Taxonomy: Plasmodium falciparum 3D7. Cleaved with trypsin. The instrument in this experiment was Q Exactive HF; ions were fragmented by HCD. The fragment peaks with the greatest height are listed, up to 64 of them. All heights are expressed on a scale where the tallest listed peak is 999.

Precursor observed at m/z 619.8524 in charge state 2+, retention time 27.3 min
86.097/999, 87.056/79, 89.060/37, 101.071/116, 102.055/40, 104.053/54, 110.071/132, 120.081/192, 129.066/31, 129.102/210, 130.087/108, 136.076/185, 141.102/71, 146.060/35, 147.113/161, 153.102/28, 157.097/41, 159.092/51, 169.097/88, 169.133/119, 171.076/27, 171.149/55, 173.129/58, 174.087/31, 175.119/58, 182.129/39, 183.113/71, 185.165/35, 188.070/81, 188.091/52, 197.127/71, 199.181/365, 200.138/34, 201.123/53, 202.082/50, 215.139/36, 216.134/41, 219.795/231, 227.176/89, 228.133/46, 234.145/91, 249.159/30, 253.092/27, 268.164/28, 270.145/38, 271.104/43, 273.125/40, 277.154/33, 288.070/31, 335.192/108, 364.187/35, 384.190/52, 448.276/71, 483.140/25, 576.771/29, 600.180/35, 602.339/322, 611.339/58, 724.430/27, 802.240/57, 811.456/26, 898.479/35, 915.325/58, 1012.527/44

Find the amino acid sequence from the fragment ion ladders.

Precursor m/z 619.8524 at 2+ works out to 1237.690 Da neutral mass.

y-ion ladder, read starting at the C-terminus, from H2O plus a proton (19.018):
y1 147.113: +128.095 = K
y2 234.145: +87.032 = S
y3 335.192: +101.047 = T
y4 448.276: +113.084 = L/I
y5 611.339: +163.063 = Y
y6 724.430: +113.091 = L/I
y7 811.456: +87.026 = S
y8 898.479: +87.023 = S
y9 1012.527: +114.048 = N
Last y ion to whole peptide (MH+): 226.17 = a gap consistent with L/I + L/I

Sequence with mass gaps: (226.17 Da)NSSLYLTSK. Any L could be I.

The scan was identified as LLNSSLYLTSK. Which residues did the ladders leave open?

Gap 226.17 -> LL (226.168)
Whole peptide: calculated 1237.692 Da, measured 1237.690.

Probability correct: 99%
Fragment assignments:
86.097	imm L/I
87.056	imm N
129.102	y1-H2O
130.087	y1-NH3
136.076	imm Y
147.113	y1
173.129	int(SL-CO)
174.087	int(NS-CO)
183.113	int(SL-H2O)
197.127	int(LT-H2O)
199.181	a2
200.138	int(LN-CO)
201.123	int(SL)
202.082	int(NS)
215.139	int(LT)
216.134	y2-H2O
227.176	b2
228.133	int(LN)
234.145	y2
249.159	int(LY-CO)
277.154	int(LY)
335.192	y3
364.187	int(SLY)
448.276	y4
611.339	y5
724.430	y6
811.456	y7
898.479	y8
1012.527	y9